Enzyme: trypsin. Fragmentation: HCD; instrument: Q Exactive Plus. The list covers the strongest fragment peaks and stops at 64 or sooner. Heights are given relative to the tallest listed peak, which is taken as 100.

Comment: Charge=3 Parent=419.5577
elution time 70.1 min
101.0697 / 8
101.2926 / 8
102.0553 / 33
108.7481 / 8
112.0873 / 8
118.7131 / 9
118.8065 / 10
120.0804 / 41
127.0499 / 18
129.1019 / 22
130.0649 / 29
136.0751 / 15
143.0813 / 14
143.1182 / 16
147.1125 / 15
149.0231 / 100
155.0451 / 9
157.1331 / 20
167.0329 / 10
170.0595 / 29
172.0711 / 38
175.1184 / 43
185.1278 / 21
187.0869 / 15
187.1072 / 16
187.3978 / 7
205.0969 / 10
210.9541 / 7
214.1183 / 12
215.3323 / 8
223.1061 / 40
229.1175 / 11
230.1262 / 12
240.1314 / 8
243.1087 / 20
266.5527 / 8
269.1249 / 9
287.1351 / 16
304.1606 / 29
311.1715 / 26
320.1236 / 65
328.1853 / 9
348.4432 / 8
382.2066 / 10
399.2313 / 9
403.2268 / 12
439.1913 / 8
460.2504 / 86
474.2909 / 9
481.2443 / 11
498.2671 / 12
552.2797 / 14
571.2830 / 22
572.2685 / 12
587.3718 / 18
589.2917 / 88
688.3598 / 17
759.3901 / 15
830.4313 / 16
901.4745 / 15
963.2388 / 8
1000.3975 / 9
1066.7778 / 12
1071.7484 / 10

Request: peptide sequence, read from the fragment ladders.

Precursor neutral mass is 1255.651 Da (m/z 419.5577, charge state 3+).

y ladder, starting at 19.018 for water plus a proton, read from the C-terminus:
y1 175.1184: +156.1006 = R
y2 304.1606: +129.0422 = E
y3 403.2268: +99.0662 = V
y4 460.2504: +57.0236 = G
y5 589.2917: +129.0413 = E
y6 688.3598: +99.0681 = V
y7 759.3901: +71.0303 = A
y8 830.4313: +71.0412 = A
y9 901.4745: +71.0432 = A
Remaining mass between the last y ion and MH+: 355.18 = an unread stretch

The b ions, taken from the N-terminus, build up from a proton (1.007):
b2 172.0711: +171.0638 = a gap, perhaps G + N
b3 243.1087: +71.0376 = A
b ion 498.2671: +255.1584 = a gap, perhaps R + V

Given the precursor mass, the b ion at 243.1087 and the y ion at 901.4745 break bonds that are 113.08 apart: L/I

Partial sequence: (171.0638 Da)ALAAAVEGVER. Each L may be isoleucine.

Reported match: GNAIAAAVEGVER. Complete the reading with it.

171.0638 = GN (calculated 171.064)
Its calculated mass is 1255.652 Da, and the precursor gives 1255.651.

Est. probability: 99%
Annotated peaks: imm(E) at 102.0553; imm(R-NH3) at 112.0873; b2-NH3 at 155.0451; b2 at 172.0711; y1 at 175.1184; internal-AAA at 214.1183; b3 at 243.1087; y2-NH3 at 287.1351; y2 at 304.1606; y3 at 403.2268; y4 at 460.2504; b6-NH3 at 481.2443; b6 at 498.2671; b7-NH3 at 552.2797; y5-H2O at 571.2830; y5-NH3 at 572.2685; y5 at 589.2917; y6 at 688.3598; y7 at 759.3901; y8 at 830.4313; y9 at 901.4745